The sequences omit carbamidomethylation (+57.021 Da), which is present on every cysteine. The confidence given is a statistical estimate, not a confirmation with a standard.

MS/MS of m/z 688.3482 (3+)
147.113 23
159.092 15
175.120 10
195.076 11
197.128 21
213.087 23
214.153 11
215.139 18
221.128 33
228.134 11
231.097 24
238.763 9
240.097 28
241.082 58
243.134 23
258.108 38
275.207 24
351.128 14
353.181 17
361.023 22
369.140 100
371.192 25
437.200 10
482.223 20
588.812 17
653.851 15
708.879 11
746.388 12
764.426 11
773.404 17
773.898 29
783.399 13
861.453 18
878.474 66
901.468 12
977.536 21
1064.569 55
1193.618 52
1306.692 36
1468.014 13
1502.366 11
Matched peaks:
y1 147.113
y2 275.207
y6 764.426
y7 878.474
y8 977.536
y9 1064.569
y10 1193.618
y11 1306.692
y11 2+ 653.851
y7-NH3 861.453
y12-H2O 2+ 708.879
y13-H2O 2+ 773.404
b2-H2O 241.082
b3-H2O 369.140
b4-H2O 482.223
a2 231.097
int IE-CO 215.139
int NL 228.134
int EQ-H2O 240.097
int IE 243.134
int EQ 258.108
int EQI-H2O 353.181
int EQI 371.192
Leading candidate: EEQIEQLESVNLNFDKK
Probability correct: 0.95
Elemental formula: C89H143N23O33
Explained intensity: 72%
Cleavages seen: 8 of 16
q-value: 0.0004
Species: Flavobacterium johnsoniae
Order taken from the database: E1-Q6, L12-D15

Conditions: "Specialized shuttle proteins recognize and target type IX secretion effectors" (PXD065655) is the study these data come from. Sample from Flavobacterium johnsoniae. Recorded for this sample: strain: CJ1827 (streptomycin-resistant derivative of ATCC 17061); material: cell lysate; medium: Casitone Yeast Extract (CYE); extract: anti-GFP co-immunoprecipitation after DSSO cross-linking. The sample was digested using trypsin. What were the spectra measured on? Q Exactive Plus. Note that fragments of known charge are reported as if singly charged.